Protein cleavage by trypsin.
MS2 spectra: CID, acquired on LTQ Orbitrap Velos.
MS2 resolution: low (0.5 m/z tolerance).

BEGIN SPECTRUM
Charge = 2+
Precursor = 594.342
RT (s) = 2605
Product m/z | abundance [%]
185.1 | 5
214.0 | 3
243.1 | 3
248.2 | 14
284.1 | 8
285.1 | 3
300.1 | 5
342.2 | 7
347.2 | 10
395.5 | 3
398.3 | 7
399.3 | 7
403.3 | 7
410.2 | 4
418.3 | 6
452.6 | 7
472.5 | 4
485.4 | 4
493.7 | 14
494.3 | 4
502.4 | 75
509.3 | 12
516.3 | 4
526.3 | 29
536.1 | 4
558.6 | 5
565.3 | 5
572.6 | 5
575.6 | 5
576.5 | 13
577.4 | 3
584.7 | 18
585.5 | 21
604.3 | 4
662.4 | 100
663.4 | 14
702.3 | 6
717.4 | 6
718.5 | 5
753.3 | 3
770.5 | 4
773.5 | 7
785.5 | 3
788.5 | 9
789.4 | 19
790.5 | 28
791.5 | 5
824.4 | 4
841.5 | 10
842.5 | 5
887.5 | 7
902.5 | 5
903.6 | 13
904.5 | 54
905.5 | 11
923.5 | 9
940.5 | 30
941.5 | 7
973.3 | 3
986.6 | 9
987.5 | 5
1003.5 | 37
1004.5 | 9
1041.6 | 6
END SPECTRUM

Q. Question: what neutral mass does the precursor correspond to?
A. Take the m/z, subtract 1.00728, multiply what remains by 2, and you get 1186.669 Da.

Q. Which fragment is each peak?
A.
248.2,y2
347.2,y3
418.3,y4
565.3,y5
662.4,y6
790.5,y7
904.5,y8
1003.5,y9
502.4,y9^2+
185.1,b2
284.1,b3
398.3,b4
526.3,b5
770.5,b7
841.5,b8
940.5,b9
1041.6,b10
773.5,y7-17
887.5,y8-17
986.6,y9-17
509.3,b5-17
824.4,b8-17
923.5,b9-17
585.5,parent-18^2+
663.4,y6 isotope
791.5,y7 isotope
842.5,b8 isotope
905.5,y8 isotope
941.5,b9 isotope
987.5,y9-17 isotope
1004.5,y9 isotope

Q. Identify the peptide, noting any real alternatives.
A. {"AIVNQPFAVTK": "99%"}

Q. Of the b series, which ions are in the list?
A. b2, b3, b4, b5, b7, b8, b9 and b10.